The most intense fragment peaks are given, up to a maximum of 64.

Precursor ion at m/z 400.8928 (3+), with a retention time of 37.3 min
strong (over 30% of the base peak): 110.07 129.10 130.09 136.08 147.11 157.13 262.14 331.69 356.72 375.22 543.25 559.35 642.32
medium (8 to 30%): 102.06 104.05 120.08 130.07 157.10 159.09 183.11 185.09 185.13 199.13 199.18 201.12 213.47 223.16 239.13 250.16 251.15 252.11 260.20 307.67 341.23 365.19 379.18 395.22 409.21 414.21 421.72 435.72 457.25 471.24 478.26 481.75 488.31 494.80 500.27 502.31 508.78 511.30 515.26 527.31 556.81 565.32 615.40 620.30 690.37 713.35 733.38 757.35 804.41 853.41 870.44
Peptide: AREGEVAIIDK
Posterior probability: 99%
Chemical formula: C51H89N15O18
Bonds covered: 8 of 10
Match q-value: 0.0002
From protein: Connector enhancer of kinase suppressor of ras 2 (Cnksr2, Q80YA9)
Position in protein: 962-972
Precursor neutral mass: 1199.657 Da
Order not fixed by the main ion series: R2-G4
Marked peaks:
- y1, 147.11
- y2, 262.14
- y3, 375.22
- y4, 488.31
- y5, 559.35
- y10++, 565.32
- b4, 414.21
- b5, 543.25
- b6, 642.32
- b7, 713.35
- y1-H2O, 129.10
- y1-NH3, 130.09
- y9-H2O++, 478.26
- y10-NH3++, 556.81
- precursor-NH3+++, 395.22
- imm. E, 102.06

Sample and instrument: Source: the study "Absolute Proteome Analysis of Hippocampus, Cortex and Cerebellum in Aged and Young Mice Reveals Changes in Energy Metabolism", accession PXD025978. The biological source of the sample is Mus musculus. Sample conditions: strain: C57BL/10J; extract: SDS lysate, MED FASP LysC and trypsin digest. The protease here was trypsin. Mass spectrometer Q Exactive HF, fragmentation HCD.